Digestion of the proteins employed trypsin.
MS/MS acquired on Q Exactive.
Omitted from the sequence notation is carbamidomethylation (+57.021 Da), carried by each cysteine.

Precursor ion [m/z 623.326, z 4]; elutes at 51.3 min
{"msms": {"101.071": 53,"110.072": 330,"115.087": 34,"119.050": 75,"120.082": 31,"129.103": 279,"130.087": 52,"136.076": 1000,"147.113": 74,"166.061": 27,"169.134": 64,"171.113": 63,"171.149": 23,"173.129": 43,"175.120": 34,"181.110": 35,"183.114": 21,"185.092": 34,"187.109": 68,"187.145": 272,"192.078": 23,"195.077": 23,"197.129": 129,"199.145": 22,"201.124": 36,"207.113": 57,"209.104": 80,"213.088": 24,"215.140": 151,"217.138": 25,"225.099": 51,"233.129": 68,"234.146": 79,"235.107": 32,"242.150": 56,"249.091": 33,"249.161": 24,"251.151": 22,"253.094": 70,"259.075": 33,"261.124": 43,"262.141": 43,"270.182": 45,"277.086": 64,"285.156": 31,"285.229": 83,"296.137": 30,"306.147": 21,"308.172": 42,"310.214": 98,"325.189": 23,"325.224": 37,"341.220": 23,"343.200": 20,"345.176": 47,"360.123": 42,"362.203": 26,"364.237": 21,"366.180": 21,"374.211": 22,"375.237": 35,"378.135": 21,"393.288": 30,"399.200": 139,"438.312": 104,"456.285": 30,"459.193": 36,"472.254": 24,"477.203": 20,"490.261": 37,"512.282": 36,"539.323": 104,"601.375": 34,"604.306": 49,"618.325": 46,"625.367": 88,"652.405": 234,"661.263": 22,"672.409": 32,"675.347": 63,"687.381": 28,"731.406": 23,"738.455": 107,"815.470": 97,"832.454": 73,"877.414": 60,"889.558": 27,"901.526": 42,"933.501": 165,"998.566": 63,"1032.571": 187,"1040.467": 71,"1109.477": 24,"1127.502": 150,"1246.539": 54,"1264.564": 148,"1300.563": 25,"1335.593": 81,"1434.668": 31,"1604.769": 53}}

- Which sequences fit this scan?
  DVKPVLYAAVVAHSYSDANQQSK [99%]

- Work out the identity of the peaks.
  m/z 101.071: immonium Q
m/z 110.072: immonium H
m/z 129.103: y1-H2O
m/z 130.087: y1-NH3
m/z 136.076: immonium Y
m/z 147.113: y1
m/z 169.134: int. PV-CO
m/z 171.113: int. AV
m/z 171.149: int. VV-CO
m/z 181.110: int. AH-CO
m/z 187.109: a2
m/z 197.129: int. PV
m/z 199.145: int. VV
m/z 207.113: int. YA-CO
m/z 209.104: int. AH
m/z 225.099: int. HS
m/z 234.146: y2
m/z 235.107: int. YA
m/z 242.150: int. AAV
m/z 270.182: int. AVV
m/z 296.137: int. AHS
m/z 306.147: int. YAA
m/z 308.172: int. VAH
m/z 310.214: int. PVL
m/z 325.189: b3-H2O
m/z 325.224: int. VKP
m/z 341.220: int. AAVV
m/z 343.200: b3
m/z 345.176: y3-NH3
m/z 362.203: y3
m/z 438.312: int. KPVL
m/z 472.254: y4-H2O
m/z 490.261: y4
m/z 539.323: b5
m/z 604.306: y5
m/z 652.405: b6
m/z 675.347: y6
m/z 815.470: b7
m/z 877.414: y8
m/z 1040.467: y9
m/z 1109.477: y10-H2O
m/z 1127.502: y10
m/z 1246.539: y11-H2O
m/z 1264.564: y11
m/z 1335.593: y12
m/z 1434.668: y13
m/z 1604.769: y15
Likely co-fragmented peptide: M[Oxidation]ETVYDNPYILIHDK, charge 3, m/z 622.97; its peaks: y2 262.141, b2 277.086, b3 378.135, y3 399.200, b4 477.203, y4 512.282, y5 625.367, y6 738.455, y8 998.566